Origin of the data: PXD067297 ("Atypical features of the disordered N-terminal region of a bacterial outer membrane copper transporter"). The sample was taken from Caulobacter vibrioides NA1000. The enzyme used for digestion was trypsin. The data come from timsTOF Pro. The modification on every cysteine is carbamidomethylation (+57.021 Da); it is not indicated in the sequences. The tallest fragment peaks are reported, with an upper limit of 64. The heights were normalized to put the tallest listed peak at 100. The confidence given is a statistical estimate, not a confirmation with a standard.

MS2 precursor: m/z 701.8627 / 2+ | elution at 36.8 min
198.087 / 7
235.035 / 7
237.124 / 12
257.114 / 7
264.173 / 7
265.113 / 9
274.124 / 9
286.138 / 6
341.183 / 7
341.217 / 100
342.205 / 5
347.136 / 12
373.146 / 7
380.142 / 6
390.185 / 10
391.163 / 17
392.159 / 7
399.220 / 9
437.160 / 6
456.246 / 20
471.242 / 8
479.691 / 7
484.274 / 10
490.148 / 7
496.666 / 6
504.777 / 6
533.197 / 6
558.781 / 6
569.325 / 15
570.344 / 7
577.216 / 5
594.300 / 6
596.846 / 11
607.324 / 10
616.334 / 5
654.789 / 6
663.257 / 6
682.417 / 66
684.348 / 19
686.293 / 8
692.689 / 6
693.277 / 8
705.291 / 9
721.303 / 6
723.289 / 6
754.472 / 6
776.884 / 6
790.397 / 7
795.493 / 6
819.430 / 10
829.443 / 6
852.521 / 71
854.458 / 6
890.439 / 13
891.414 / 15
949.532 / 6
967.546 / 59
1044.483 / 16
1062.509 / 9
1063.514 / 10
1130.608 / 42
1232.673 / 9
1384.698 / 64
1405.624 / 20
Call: GNTYDGIILDPPK, confident, 99%
Mods: none
Elemental formula: C63H99N15O21
Monoisotopic mass: 1401.7140 Da
Matched intensity: 53%
Bond coverage: 9 of 12
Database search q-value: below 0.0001
Protein match: Methyltransferase (CCNA_01246, A0A0H3C7H4)
Protein's organism: Caulobacter vibrioides
Observed mass: 1401.711 Da
Matched peaks: {"int(DGI)": 286.138, "y3": 341.217, "int(ILD)": 342.205, "int(TYD)": 380.142, "int(DGII)": 399.220, "y4": 456.246, "y9^2": 484.274, "b5-H2O": 533.197, "y5": 569.325, "y11-H2O^2": 607.324, "y11^2": 616.334, "y6": 682.417, "b7": 721.303, "y7": 795.493, "y8": 852.521, "y9-H2O": 949.532, "y9": 967.546, "b10-H2O": 1044.483, "b10": 1062.509, "b10 M+1": 1063.514, "y10": 1130.608}